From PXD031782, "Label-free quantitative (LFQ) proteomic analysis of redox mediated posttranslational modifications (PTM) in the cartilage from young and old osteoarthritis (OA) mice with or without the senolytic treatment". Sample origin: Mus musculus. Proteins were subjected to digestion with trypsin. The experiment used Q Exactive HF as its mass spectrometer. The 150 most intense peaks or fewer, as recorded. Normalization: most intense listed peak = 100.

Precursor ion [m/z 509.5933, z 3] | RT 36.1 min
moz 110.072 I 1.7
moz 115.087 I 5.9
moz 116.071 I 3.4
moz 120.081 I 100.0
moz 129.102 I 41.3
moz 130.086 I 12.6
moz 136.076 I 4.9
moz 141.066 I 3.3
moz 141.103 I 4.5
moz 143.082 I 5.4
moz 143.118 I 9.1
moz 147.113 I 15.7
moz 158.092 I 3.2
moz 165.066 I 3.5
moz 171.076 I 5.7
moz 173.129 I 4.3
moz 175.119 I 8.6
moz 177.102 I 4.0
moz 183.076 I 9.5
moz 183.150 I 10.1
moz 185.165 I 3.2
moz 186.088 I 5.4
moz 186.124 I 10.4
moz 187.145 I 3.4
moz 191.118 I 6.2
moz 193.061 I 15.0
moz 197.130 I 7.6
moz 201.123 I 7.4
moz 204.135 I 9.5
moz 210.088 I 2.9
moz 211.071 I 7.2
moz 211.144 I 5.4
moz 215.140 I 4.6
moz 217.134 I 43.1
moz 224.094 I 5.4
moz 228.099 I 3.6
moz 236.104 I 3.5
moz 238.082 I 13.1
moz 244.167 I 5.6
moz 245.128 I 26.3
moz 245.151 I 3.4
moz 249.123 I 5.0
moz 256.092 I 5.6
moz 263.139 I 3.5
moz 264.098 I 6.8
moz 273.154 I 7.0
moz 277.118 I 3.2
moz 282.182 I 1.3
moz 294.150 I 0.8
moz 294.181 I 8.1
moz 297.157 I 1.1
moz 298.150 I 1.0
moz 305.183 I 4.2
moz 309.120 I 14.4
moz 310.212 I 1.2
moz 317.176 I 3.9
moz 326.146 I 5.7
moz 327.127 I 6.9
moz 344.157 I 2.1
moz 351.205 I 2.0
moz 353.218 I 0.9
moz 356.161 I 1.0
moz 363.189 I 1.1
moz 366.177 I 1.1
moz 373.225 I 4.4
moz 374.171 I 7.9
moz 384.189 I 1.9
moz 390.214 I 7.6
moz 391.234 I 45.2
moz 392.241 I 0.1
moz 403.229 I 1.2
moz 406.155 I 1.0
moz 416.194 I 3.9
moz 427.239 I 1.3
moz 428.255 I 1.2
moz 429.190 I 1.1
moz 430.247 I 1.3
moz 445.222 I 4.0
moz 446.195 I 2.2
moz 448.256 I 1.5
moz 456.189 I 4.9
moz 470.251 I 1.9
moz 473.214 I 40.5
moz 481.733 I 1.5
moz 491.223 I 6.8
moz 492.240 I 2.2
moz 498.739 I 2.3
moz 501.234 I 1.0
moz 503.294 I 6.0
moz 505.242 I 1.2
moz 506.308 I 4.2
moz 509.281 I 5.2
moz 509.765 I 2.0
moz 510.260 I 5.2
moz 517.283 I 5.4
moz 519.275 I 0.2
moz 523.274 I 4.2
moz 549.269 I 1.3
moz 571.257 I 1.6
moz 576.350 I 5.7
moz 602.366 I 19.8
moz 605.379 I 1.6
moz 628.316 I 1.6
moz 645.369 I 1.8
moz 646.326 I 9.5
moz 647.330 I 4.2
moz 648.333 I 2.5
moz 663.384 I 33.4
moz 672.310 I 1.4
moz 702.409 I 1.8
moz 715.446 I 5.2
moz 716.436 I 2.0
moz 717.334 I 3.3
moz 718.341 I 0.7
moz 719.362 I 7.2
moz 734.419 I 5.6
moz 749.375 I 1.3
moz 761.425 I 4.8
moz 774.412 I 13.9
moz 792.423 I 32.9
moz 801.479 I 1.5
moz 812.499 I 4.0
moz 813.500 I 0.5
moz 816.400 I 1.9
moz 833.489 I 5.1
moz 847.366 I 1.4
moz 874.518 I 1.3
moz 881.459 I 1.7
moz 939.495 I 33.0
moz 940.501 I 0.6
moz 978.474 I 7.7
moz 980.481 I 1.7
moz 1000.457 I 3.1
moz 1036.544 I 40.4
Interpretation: (cam)-QSAFPFESGKPFK
Certainty: moderate, 80%
Other possibilities: none in contention
What each peak is: F immonium = 120.081; y1-H2O = 129.102; y1-NH3 = 130.086; y1 = 147.113; a1 = 158.092; b1 = 186.088; internal GK = 186.124; a2 = 245.128; internal FE-CO = 249.123; b2-NH3 = 256.092; internal SGK = 273.154; internal FE = 277.118; y2 = 294.181; b3-H2O = 326.146; b3-NH3 = 327.127; b3 = 344.157; internal PFE-H2O = 356.161; y3-H2O = 373.225; internal PFE = 374.171; y3 = 391.234; y3 M+1 = 392.241; internal GKPF = 430.247; y8++ = 470.251; b4-H2O = 473.214; b4 = 491.223; b5-NH3 = 571.257; y5 = 576.350; y6-H2O = 645.369; y6 = 663.384; b6-H2O = 717.334; b6-H2O M+1 = 718.341; y7-H2O = 774.412; y7 = 792.423; b7-NH3 = 847.366; y8 = 939.495; y8 M+1 = 940.501; y9 = 1036.544